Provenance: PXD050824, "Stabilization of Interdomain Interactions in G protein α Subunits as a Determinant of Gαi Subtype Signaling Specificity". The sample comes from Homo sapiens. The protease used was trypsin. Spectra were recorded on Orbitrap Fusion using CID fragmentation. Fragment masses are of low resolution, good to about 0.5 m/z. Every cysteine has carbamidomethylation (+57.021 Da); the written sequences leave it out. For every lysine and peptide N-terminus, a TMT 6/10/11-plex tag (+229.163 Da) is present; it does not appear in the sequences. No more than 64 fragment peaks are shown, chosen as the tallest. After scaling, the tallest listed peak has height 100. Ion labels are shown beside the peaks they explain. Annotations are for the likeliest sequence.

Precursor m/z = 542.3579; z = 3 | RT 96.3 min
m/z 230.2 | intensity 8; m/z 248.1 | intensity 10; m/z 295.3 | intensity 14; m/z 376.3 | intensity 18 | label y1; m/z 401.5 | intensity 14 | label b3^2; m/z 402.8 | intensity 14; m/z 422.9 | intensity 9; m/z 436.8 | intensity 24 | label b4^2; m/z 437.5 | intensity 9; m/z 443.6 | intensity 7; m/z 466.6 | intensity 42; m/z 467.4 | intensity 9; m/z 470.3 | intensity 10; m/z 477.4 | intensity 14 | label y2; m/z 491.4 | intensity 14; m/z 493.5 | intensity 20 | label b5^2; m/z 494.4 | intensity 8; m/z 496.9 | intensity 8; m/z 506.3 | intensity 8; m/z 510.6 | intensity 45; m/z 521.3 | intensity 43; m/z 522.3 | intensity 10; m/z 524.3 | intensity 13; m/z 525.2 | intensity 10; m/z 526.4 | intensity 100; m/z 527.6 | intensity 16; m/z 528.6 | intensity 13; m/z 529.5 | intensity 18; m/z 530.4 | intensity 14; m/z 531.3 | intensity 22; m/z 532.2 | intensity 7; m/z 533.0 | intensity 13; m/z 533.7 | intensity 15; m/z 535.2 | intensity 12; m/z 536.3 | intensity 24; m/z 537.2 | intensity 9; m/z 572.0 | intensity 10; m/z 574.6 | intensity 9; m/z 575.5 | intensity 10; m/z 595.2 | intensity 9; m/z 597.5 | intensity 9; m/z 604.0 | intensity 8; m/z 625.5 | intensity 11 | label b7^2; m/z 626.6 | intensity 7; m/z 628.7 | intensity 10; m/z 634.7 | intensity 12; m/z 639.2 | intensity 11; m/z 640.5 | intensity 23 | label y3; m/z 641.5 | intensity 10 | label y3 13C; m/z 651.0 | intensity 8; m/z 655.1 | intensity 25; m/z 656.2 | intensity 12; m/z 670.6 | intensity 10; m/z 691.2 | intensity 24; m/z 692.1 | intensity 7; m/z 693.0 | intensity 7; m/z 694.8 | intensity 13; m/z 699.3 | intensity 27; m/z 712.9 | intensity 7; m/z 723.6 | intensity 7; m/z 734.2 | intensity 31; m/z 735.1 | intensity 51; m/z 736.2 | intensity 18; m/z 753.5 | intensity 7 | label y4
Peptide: KLTALYTK, 99%
Modified residues: only the fixed ones | Molecular formula: C68[13C]12H136N13[15N]3O18 | Calculated mass: 1624.0532 Da | Explained intensity: 13% | Bonds covered: 5 of 7 | Species: Homo sapiens | Stretches of unproven order: K1-T3